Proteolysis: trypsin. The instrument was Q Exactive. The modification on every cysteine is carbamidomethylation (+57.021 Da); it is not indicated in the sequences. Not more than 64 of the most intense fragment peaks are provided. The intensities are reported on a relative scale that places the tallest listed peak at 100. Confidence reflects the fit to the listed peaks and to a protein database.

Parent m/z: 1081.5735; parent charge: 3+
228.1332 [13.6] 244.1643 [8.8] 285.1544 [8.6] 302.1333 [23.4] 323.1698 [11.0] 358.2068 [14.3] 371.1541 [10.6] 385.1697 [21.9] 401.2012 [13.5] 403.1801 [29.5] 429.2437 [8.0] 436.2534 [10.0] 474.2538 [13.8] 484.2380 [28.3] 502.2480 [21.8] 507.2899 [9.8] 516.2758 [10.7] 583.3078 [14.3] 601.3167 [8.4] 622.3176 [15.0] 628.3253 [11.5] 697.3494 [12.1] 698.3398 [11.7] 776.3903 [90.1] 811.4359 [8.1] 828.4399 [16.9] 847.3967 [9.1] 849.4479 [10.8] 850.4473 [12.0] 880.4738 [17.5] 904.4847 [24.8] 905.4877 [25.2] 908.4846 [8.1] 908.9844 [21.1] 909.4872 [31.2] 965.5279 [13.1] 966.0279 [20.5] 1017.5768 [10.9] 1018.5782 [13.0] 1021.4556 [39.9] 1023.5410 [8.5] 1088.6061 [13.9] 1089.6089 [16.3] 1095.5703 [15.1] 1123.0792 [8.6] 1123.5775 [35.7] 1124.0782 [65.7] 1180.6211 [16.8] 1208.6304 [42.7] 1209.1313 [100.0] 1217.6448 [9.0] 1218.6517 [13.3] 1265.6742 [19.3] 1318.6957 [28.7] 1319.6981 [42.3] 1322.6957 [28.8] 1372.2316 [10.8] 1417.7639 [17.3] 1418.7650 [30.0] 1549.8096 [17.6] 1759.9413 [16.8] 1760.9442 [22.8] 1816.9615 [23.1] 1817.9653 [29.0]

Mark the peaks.
int(GIG) 228.1332, y2 244.1643, int(NIG) 285.1544, int(SDV) 302.1333, y4 358.2068, b4-H2O 385.1697, int(SDVV) 401.2012, b4 403.1801, y5 429.2437, a5 474.2538, b5-H2O 484.2380, b5 502.2480, y6 516.2758, b6-H2O 583.3078, b6 601.3167, b7-H2O 697.3494, y8 776.3903, b8 828.4399, y9 904.4847, y9 M+1 905.4877, y18^2 908.4846, y10 1017.5768, y10 M+1 1018.5782, y11 1088.6061, y11 M+1 1089.6089, b12-NH3 1095.5703, y23^2 1123.0792, y12 1217.6448, y12 M+1 1218.6517, y13 1318.6957, y13 M+1 1319.6981, y14 1417.7639

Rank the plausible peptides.
SISDVVNIGIGGSDLGPLMVTEALKPYSAGGPK
Probability correct: 99%

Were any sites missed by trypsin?
Count: 0.

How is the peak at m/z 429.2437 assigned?
It is y5 at m/z 429.2437: the last 5 residues (AGGPK), charge 1+.

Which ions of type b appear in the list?
b4, b5, b6 and b8.